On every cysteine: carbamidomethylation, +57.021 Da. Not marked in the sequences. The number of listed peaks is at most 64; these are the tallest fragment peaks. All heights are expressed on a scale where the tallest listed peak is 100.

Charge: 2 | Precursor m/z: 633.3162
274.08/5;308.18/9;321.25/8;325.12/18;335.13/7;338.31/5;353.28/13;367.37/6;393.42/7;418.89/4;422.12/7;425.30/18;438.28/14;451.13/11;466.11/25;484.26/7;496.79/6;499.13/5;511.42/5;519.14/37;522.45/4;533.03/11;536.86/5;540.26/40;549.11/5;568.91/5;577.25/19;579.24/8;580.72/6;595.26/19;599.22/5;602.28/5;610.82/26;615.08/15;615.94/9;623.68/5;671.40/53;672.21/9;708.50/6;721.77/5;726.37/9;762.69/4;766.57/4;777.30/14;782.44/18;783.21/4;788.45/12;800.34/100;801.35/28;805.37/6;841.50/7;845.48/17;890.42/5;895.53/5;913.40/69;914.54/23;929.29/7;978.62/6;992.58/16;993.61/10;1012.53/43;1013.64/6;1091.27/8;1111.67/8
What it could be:
- GPVVLEMDSYR (0.99)
Modified residues: none
Elemental formula: C55H88N14O18S
Precursor error: +4.5 ppm
Share of listed intensity explained: 56%
Bond coverage: 8 of 10
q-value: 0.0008
From protein: pyruvate dehydrogenase (acetyl-transferring) (Tb10.389.0890, Q388X3)
Position in protein: 269-279
Observed mass: 1264.618 Da
Residues the ladder does not order: G1-P2, Y10-R11
Ion assignments: {"y6": 800.34, "y7": 913.40, "y5": 671.40, "y8": 1012.53, "y4": 540.26, "y6 isotope": 801.35, "y7 isotope": 914.54, "b6-H2O": 577.25, "b6": 595.26, "y3": 425.30, "a5": 438.28, "b4": 353.28, "y5 isotope": 672.21, "b7": 726.37, "y9": 1111.67, "y2-NH3": 321.25, "b4-H2O": 335.13, "b8": 841.50, "b7-H2O": 708.50, "y8 isotope": 1013.64, "y2": 338.31}

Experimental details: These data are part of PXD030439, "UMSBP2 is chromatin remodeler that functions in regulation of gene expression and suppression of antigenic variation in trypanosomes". Organism(s): Trypanosoma brucei. Experimental condition: material: cell lysate; treatment: affinity pull-down with TbUMSBP2 bait; extract: high-salt eluate, SDS-PAGE gel band, tryptic digest. The digest was prepared with trypsin. Acquisition: CID on LTQ Orbitrap. Fragment m/z values are accurate only to about 0.5.